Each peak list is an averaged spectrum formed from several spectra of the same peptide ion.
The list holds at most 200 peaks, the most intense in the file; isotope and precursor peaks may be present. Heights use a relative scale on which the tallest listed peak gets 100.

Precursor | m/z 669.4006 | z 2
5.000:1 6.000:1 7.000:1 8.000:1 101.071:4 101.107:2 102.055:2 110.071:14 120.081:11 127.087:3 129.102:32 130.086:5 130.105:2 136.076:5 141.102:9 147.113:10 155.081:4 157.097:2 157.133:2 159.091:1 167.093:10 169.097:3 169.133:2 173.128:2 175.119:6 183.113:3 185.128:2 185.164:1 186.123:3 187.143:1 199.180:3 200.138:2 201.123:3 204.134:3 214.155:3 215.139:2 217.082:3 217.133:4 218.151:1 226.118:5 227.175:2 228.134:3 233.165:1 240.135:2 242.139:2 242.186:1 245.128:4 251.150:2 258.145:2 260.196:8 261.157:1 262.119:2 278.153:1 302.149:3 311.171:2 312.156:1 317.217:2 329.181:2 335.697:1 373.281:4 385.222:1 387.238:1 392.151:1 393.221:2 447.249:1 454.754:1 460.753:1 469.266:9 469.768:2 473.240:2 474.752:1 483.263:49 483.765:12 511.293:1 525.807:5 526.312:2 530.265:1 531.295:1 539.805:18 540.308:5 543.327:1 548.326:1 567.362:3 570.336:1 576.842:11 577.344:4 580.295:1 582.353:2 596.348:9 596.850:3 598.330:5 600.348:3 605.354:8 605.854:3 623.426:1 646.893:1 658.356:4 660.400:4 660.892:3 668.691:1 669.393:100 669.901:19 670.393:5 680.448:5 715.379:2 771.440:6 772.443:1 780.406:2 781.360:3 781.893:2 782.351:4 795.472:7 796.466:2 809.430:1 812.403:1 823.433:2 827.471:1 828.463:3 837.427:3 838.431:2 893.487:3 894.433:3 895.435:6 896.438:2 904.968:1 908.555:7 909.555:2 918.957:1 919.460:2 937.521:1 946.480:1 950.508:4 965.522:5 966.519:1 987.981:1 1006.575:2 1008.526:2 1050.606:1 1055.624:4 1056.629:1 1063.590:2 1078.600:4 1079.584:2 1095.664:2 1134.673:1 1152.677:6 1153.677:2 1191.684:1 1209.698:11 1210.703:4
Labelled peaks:
  101.107 a(1)
  110.071 immonium H
  120.081 immonium F
  127.087 internal GP-CO
  129.102 y(1)-H2O
  130.086 y(1)-NH3
  130.105 y(1)-H2O M+1
  147.113 y(1)
  155.081 internal GP
  169.097 b(2)-NH3
  186.123 b(2)
  199.180 internal LL-CO
  217.133 internal PF-CO
  227.175 internal LL
  233.165 internal FI-CO
  242.186 y(2)-H2O
  245.128 internal PF
  260.196 y(2)
  261.157 internal FI
  302.149 internal GPF
  373.281 y(3)
  473.240 internal PFID
  474.752 b(8)-NH3^2
  483.263 b(8)^2
  483.765 b(8)^2 M+1
  531.295 b(9)-NH3^2
  539.805 b(9)^2
  540.308 b(9)^2 M+1
  543.327 b(5)
  567.362 y(4)
  576.842 y(9)^2
  577.344 y(9)^2 M+1
  596.348 b(10)^2
  596.850 b(10)^2 M+1
  605.354 y(10)^2
  605.854 y(10)^2 M+1
  658.356 b(6)
  660.400 prec-H2O^2
  660.892 prec-NH3^2
  669.393 prec^2
  669.901 prec^2 M+1
  670.393 prec^2 M+2
  680.448 y(5)
  771.440 b(7)
  772.443 b(7) M+1
  780.406 internal PFIDLH[Carbamidomethyl]
  795.472 y(6)
  796.466 y(6) M+1
  908.555 y(7)
  909.555 y(7) M+1
  937.521 a(8)
  965.522 b(8)
  966.519 b(8) M+1
  1050.606 a(9)
  1055.624 y(8)
  1056.629 y(8) M+1
  1078.600 b(9)
  1134.673 y(9)-H2O
  1152.677 y(9)
  1153.677 y(9) M+1
  1191.684 b(10)
  1209.698 y(10)
  1210.703 y(10) M+1
Putative peptide: KGPFIDLH[Carbamidomethyl]LLK
Estimated probability: 0.99
Molecular formula: C64H104N16O15
Calculated monoisotopic mass: 1336.7867 Da
Share of listed intensity explained: 70%
Protein match: Small ribosomal subunit protein uS19 (rpsS, P0A7U3)
Protein positions: 7-17
Order not fixed by the main ion series: none

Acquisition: This one is from Escherichia coli. Fragmentation: HCD.